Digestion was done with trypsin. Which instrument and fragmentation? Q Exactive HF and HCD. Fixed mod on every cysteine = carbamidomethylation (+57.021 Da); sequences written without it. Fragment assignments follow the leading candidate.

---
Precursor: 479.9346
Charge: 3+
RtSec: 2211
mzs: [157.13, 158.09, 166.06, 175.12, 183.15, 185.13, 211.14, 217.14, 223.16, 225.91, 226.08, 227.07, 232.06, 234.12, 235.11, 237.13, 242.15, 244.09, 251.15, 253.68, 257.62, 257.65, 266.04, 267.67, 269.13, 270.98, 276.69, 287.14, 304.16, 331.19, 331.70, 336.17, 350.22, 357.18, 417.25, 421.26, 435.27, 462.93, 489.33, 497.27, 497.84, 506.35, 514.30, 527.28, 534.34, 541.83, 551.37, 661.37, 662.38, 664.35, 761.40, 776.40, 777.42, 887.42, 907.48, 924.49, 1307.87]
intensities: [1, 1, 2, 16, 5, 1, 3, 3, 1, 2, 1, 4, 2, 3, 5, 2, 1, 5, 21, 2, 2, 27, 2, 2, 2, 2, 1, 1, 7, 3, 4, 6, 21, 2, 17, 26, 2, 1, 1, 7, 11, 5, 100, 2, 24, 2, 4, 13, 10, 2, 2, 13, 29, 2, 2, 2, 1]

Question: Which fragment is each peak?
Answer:
175.12 → y1 +R
304.16 → y2 +E
417.25 → y3 +L
514.30 → y4 +P
257.65 → y4²⁺
661.37 → y5 +F
331.19 → y5²⁺
776.40 → y6 +D
251.15 → b2 +LH
350.22 → b3 +V
421.26 → b4 +A
534.34 → b5 +L
267.67 → b5²⁺
331.70 → b6²⁺ +Q
777.42 → b7 +D
924.49 → b8 +F
158.09 → y1-NH3
287.14 → y2-NH3
497.27 → y4-NH3
887.42 → y7-NH3
223.16 → a2
506.35 → a5
157.13 → int AL-CO
183.15 → int PL-CO
185.13 → int AL
211.14 → int PL
237.13 → int HV
242.15 → int LQ
244.09 → int QD
357.18 → int LQD

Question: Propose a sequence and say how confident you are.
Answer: LHVALQDFPLER
Chance of being right: 0.99

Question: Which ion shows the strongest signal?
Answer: The peak at m/z 514.30 is assigned to y4, which represents the last 4 residues (PLER), charge 1+.

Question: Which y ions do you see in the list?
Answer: y1, y2, y3, y4, y5 and y6.

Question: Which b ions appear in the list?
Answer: b2, b3, b4, b5, b6, b7 and b8.

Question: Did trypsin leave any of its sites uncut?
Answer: None present.